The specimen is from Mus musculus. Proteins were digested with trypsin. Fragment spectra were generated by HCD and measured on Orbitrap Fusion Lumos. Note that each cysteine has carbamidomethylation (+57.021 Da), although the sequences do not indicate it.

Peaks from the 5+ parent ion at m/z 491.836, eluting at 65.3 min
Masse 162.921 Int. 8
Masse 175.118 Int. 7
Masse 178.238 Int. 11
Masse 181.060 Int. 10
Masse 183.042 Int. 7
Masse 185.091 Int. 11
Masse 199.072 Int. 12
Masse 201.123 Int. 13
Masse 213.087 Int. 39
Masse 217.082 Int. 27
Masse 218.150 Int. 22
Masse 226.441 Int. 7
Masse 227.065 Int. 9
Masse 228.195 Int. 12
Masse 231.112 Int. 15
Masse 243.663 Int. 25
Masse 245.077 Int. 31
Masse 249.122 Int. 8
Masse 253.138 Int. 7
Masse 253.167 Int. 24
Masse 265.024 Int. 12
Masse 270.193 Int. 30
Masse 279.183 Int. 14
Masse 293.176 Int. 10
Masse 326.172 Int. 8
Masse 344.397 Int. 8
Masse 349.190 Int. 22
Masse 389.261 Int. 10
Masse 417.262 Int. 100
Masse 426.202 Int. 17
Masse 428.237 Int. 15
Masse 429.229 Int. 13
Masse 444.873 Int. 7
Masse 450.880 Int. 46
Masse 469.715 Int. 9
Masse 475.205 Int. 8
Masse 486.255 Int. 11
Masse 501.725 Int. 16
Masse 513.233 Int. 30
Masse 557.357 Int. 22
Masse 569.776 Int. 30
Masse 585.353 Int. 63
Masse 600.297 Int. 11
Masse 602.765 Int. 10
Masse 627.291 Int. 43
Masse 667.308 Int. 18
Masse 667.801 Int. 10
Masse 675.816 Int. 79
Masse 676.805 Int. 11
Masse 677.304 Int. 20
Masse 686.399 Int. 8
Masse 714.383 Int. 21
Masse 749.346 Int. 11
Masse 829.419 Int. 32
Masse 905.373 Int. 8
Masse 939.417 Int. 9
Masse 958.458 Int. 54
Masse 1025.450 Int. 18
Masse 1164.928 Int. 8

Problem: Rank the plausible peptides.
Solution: {"LRFPAEDEFPDLSSHNNHMAK": "99%"}

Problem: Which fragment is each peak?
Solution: 185.091 int(PD-CO); 201.123 y2-NH3; 213.087 int(PD); 217.082 int(ED-CO); 218.150 y2; 227.065 int(ED-H2O); 245.077 int(ED); 253.167 b2-NH3; 270.193 b2; 293.176 b5(2+); 326.172 int(PDL); 349.190 y3; 389.261 a3; 417.262 b3; 426.202 y7(2+); 450.880 y12(3+); 469.715 y8(2+); 486.255 y4; 513.233 y9(2+); 557.357 a5; 569.776 y10(2+); 585.353 b5; 600.297 y5; 627.291 y11(2+); 667.308 y12-NH3(2+); 675.816 y12(2+); 686.399 a6; 714.383 b6; 749.346 y13(2+); 829.419 b7; 958.458 b8; 1025.450 y9

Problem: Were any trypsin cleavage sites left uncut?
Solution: The missed-cleavage count is 1, with no cut after R2.